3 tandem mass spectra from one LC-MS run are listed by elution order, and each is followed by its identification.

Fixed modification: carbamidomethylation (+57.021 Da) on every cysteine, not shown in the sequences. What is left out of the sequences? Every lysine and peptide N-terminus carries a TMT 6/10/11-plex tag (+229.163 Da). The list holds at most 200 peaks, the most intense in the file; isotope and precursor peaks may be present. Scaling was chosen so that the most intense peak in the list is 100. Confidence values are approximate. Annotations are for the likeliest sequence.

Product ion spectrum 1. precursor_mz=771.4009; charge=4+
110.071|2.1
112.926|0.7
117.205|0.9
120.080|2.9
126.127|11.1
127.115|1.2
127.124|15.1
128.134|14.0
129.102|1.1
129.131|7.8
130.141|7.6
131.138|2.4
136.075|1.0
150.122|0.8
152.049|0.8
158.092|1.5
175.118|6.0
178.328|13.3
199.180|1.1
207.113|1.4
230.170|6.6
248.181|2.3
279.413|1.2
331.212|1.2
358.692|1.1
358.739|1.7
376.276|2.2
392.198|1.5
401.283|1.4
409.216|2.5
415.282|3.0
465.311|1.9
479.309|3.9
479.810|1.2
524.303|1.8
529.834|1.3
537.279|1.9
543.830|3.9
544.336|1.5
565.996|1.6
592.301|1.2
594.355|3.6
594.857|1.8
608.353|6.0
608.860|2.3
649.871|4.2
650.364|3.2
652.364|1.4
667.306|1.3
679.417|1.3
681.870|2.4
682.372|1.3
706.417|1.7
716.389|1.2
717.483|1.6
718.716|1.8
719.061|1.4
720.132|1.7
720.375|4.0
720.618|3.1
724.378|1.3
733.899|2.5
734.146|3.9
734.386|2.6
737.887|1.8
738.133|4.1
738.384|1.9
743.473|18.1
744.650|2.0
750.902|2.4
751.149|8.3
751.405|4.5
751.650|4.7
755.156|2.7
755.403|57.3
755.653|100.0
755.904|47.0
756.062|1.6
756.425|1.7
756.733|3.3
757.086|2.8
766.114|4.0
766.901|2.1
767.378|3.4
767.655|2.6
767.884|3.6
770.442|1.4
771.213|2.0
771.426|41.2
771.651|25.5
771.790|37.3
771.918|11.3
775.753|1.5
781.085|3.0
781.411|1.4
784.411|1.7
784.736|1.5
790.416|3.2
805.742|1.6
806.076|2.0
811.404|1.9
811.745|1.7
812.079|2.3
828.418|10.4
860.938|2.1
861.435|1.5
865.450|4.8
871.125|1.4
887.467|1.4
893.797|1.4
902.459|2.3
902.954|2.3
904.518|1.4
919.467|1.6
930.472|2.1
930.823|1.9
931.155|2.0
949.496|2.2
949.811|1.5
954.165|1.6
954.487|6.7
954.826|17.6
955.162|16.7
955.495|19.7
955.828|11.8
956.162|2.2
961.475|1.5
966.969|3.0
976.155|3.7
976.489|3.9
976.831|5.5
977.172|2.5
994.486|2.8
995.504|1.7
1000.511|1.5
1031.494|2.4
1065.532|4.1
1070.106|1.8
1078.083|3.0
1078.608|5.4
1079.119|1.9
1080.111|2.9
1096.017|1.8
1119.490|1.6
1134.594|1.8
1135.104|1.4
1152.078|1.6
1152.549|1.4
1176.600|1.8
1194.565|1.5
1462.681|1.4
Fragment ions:
y1 +R: 175.118
y3 +SF: 409.216
y4 +Q: 537.279
y5 +L: 650.364
y6 +T: 751.405
y7 +N: 865.450
y8 +E: 994.486
y9 +A: 1065.532
y10 +E: 1194.565
y14^2+: 860.938
b2^2+ +EK: 358.739
b3^2+ +L: 415.282
b4^2+ +Q: 479.309
b5^2+ +E: 543.830
b6^2+ +E: 608.353
b7^2+ +M[+15.9949]: 681.870
y1-NH3: 158.092
y3-NH3: 392.198
y6-NH3: 734.386
y12-NH3: 1462.681
b12-H2O^2+: 1000.511
a1: 331.212
prec-CH4SO^4+: 755.403
prec-H2O^4+: 766.901
immonium F: 120.080
cleaved tag: 230.170
reporter ion: 126.127
reporter ion: 127.124
reporter ion: 128.134
reporter ion: 129.131
reporter ion: 130.141
reporter ion: 131.138
b4^2+ isotope: 479.810
b5^2+ isotope: 544.336
b7^2+ isotope: 682.372
prec-CH4SO^4+ isotope: 755.653
prec-CH4SO^4+ 2nd isotope: 755.904
y14^2+ isotope: 861.435
Ranking:
1) EKLQEEM[+15.9949]LQREEAENTLQSFR	90%
Modified residues: oxidation on M7
Protein: Vimentin (VIM, P08670)

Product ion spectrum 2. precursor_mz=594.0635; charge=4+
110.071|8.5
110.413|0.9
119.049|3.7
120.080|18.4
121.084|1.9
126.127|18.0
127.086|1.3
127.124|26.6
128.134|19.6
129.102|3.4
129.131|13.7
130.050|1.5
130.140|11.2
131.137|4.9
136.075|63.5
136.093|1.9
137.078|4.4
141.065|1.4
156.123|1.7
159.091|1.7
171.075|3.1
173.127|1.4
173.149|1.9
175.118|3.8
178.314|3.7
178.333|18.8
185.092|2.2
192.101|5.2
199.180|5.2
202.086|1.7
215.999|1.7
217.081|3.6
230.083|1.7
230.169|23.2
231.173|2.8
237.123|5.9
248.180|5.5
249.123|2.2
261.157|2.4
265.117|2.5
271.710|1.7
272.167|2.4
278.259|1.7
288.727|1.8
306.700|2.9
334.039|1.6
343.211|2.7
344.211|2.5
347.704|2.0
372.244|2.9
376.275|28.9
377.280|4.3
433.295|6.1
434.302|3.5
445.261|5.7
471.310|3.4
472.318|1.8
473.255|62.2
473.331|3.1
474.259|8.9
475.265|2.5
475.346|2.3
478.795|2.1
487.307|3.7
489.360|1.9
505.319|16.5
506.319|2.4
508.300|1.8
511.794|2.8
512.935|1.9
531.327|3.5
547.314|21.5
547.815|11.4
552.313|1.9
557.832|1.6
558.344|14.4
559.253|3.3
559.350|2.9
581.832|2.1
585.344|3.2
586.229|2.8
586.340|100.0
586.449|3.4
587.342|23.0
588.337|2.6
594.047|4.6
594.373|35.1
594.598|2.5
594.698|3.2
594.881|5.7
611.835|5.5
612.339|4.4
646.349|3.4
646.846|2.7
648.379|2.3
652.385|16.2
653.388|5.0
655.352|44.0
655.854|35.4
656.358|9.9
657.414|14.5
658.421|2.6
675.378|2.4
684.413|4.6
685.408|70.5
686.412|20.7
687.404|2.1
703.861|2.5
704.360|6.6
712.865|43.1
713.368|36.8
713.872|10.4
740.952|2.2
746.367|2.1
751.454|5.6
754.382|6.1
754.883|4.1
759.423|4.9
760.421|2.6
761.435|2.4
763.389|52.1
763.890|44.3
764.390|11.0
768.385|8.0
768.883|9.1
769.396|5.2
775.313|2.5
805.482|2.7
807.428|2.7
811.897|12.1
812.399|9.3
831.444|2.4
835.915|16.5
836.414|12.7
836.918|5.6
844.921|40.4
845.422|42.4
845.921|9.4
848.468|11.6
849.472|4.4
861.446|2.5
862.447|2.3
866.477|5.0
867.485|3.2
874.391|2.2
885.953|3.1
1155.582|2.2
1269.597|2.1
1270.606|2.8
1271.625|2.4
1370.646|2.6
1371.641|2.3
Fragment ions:
y1 +K: 376.275
y2 +E: 505.319
y3 +F: 652.385
y4 +V: 751.454
y5 +D: 866.477
y6^2+ +R: 511.794
y7^2+ +A: 547.314
y8^2+ +E: 611.835
y9^2+ +S: 655.352
y10^2+ +D: 712.865
y11^2+ +T: 763.389
y12^2+ +Y: 844.921
b3 +GGE: 473.255
b4 +L: 586.340
b5 +V: 685.408
b6 +Y: 848.468
b12^2+: 754.382
b13^2+ +D: 811.897
y2-H2O: 487.307
y9-H2O^2+: 646.349
y10-H2O^2+: 703.861
y12-H2O^2+: 835.915
a3: 445.261
a4: 558.344
a5: 657.414
int(TD): 217.081
int(YT-CO): 237.123
int(YT): 265.117
immonium F: 120.080
immonium Y: 136.075
cleaved tag: 230.169
reporter ion: 126.127
reporter ion: 127.124
reporter ion: 128.134
reporter ion: 129.131
reporter ion: 130.140
reporter ion: 131.137
immonium F isotope: 121.084
immonium Y isotope: 137.078
cleaved tag isotope: 231.173
y1 isotope: 377.280
b3 isotope: 474.259
b3 2nd isotope: 475.265
y2 isotope: 506.319
y7^2+ isotope: 547.815
a4 isotope: 559.350
b4 isotope: 587.342
y8^2+ isotope: 612.339
y9-H2O^2+ isotope: 646.846
y3 isotope: 653.388
y9^2+ isotope: 655.854
y9^2+ 2nd isotope: 656.358
a5 isotope: 658.421
b5 isotope: 686.412
y10^2+ isotope: 713.368
y10^2+ 2nd isotope: 713.872
b12^2+ isotope: 754.883
y11^2+ isotope: 763.890
y11^2+ 2nd isotope: 764.390
b13^2+ isotope: 812.399
y12-H2O^2+ isotope: 836.414
y12-H2O^2+ 2nd isotope: 836.918
y12^2+ isotope: 845.422
y12^2+ 2nd isotope: 845.921
b6 isotope: 849.472
y5 isotope: 867.485
Ranking:
1) GGELVYTDSEARDVFEK	99%
Modified residues: only the fixed ones
Protein: Plectin (PLEC, Q15149)

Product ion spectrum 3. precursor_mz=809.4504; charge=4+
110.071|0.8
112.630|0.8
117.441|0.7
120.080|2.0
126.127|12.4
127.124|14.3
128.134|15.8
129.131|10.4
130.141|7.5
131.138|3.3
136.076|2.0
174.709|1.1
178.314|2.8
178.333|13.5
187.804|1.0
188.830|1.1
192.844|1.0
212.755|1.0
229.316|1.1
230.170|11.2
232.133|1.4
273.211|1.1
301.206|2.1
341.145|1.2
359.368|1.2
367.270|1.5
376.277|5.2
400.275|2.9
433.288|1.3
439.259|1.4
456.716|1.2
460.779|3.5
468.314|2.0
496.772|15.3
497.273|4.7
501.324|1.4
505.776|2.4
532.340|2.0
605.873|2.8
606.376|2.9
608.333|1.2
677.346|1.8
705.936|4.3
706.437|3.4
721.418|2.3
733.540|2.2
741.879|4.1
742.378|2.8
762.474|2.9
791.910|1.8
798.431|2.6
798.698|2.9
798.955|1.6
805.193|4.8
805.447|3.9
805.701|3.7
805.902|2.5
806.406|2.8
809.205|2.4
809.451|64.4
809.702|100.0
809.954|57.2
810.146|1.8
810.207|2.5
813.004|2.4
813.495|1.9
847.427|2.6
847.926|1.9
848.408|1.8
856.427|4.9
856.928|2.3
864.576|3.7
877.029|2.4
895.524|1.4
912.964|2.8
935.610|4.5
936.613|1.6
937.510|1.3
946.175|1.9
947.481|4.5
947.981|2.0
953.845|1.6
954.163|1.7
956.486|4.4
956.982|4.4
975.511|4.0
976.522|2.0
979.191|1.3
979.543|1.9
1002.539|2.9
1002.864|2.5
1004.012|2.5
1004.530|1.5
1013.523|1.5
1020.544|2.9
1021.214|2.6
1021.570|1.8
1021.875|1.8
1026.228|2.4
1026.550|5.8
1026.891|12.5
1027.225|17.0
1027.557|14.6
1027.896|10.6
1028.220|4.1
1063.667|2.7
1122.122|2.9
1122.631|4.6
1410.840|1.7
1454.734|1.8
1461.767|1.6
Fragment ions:
y1 +K: 376.277
y2 +K: 733.540
y2^2+: 367.270
y3 +M: 864.576
y4 +A: 935.610
y4^2+: 468.314
y5 +Q: 1063.667
y5^2+: 532.340
y6^2+ +F: 605.873
y8 +SL: 1410.840
y8^2+: 705.936
y9^2+ +I: 762.474
y10^2+ +T: 813.004
y11^2+ +Q: 877.029
y15^2+: 1122.122
b1 +A: 301.206
b2 +V: 400.275
b3 +T: 501.324
b5 +GY: 721.418
b6^2+ +R: 439.259
b7^2+ +D: 496.772
b10^2+ +PYT: 677.346
b11^2+ +E: 741.879
b12^2+ +Q: 805.902
b13^2+ +T: 856.427
b14^2+ +I: 912.964
b15^2+ +S: 956.486
b21^3+: 953.845
b7-NH3: 975.511
b13-H2O^2+: 847.427
b15-H2O^2+: 947.481
b16-H2O^2+: 1004.012
b16-NH3^2+: 1004.530
a1: 273.211
prec-NH3^4+: 805.193
prec^4+: 809.451
immonium F: 120.080
immonium Y: 136.076
cleaved tag: 230.170
reporter ion: 126.127
reporter ion: 127.124
reporter ion: 128.134
reporter ion: 129.131
reporter ion: 130.141
reporter ion: 131.138
b7^2+ isotope: 497.273
y6^2+ isotope: 606.376
y8^2+ isotope: 706.437
b11^2+ isotope: 742.378
prec-NH3^4+ isotope: 805.447
prec-NH3^4+ 2nd isotope: 805.701
b12^2+ isotope: 806.406
prec^4+ isotope: 809.702
prec^4+ 2nd isotope: 809.954
prec^4+ 3rd isotope: 810.207
b13-H2O^2+ isotope: 847.926
b13^2+ isotope: 856.928
y4 isotope: 936.613
b15-H2O^2+ isotope: 947.981
b15^2+ isotope: 956.982
b7-NH3 isotope: 976.522
y15^2+ isotope: 1122.631
Ranking:
1) AVTGYRDPYTEQTISLFQAMKK	99%
Modified residues: only the fixed ones
Protein: Plectin (PLEC, Q15149)

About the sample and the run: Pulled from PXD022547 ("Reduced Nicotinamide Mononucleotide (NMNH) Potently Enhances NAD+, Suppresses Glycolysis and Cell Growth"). The specimen is from Homo sapiens. Experimental condition: material: cultured cells. Proteins were digested with trypsin. MS2 spectra: HCD, acquired on Orbitrap Fusion Lumos.